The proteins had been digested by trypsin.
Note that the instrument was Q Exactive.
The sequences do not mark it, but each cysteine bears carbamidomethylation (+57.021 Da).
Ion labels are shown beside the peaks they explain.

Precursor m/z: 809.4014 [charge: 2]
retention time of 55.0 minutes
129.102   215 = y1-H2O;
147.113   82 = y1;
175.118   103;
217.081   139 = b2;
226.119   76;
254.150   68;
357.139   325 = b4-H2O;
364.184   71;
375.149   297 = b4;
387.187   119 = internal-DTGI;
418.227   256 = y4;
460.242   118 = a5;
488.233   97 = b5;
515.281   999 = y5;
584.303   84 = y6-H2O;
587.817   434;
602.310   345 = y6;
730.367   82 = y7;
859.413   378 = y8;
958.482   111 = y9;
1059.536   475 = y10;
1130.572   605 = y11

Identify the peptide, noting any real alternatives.
TDTGIATVEQSPPSSK
Posterior probability: 0.99
Alternative assignments: none

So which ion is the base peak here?
The m/z 515.281 peak is y5, meaning the last 5 residues (PPSSK), charge 1+.

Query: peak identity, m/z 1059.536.
The peak at m/z 1059.536 is assigned to y10, which represents the last 10 residues (TVEQSPPSSK), charge 1+.

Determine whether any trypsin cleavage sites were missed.
Count: 0.

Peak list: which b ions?
b2, b4 and b5.